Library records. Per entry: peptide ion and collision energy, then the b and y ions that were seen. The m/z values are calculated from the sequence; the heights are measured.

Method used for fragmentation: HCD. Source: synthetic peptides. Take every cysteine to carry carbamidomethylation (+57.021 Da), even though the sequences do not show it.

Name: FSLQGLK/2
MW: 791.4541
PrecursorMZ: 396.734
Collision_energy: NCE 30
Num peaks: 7
147.1128 110 y1
235.1077 130 b2
260.1969 60 y2
317.2183 260 y3
445.2769 160 y4
558.3610 509 y5
645.3930 999 y6

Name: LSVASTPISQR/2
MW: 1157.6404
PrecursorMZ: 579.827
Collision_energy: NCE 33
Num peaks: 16
175.1190 60 y1
201.1234 290 b2
300.1918 160 b3
300.6768 90 y5++
303.1775 20 y2
351.2007 30 y6++
371.2289 80 b4
390.2096 80 y3
503.2936 30 y4
523.2855 30 y10++
600.3464 999 y5
701.3940 300 y6
788.4261 919 y7
859.4632 929 y8
958.5316 220 y9
1045.5636 140 y10

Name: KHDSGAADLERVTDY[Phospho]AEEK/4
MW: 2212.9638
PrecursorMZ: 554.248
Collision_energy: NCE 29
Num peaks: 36
147.1128 100 y1
263.1244 30 b5++
266.1612 20 b2
276.1554 100 y2
298.6430 270 b6++
299.1471 80 b9+++
334.1616 180 b7++
381.1881 40 b3
391.6750 250 b8++
394.1950 20 b11+++
405.1980 20 y3
448.2170 20 b9++
468.1733 50 y7++
476.2351 50 y4
478.2167 60 y11+++
525.2416 100 b5
580.2526 30 b15+++
590.7889 40 b11++
595.7581 110 y9++
596.2787 430 b6
640.3231 20 b12++
660.2794 400 y10++
667.3158 90 b7
716.8214 619 y11++
719.2648 110 y5
748.3604 70 b14++
774.3349 999 y12++
782.3428 140 b8
809.8535 480 y13++
834.2917 40 y6
845.3720 60 y14++
869.8752 50 b15++
873.8828 40 y15++
905.3938 20 b16++
917.3987 10 y16++
935.3394 60 y7

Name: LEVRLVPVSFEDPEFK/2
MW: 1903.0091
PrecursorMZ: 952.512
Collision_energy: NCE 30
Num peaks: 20
147.1128 100 y1
294.1812 350 y2
423.2238 20 y3
498.3035 20 b4
520.2766 999 y4
611.3875 20 b5
635.3035 80 y5
692.8772 10 b12++
710.4559 260 b6
764.3461 20 y6
831.4485 180 y14++
906.5771 80 b8
993.6091 20 b9
998.4465 30 y8
1140.6776 30 b10
1194.5677 160 y10
1269.7201 80 b11
1384.7471 679 b12
1610.8424 110 b14
1757.9109 20 b15

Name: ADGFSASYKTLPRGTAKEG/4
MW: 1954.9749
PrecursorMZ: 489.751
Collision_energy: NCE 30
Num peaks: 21
187.0713 649 b2
240.1329 40 y7+++
244.0928 70 b3
333.1768 30 y3
391.1612 40 b4
464.7642 50 y9++
469.9245 100 y13+++
493.6036 130 y14+++
515.2880 120 y10++
522.6143 769 y15+++
571.6370 270 y16+++
579.3355 170 y11++
584.6407 100 b17+++
590.6442 999 y17+++
628.9865 529 y18+++
660.8671 120 y12++
704.3832 360 y13++
739.9017 240 y14++
783.4177 649 y15++
815.4370 100 y8
1029.5687 110 y10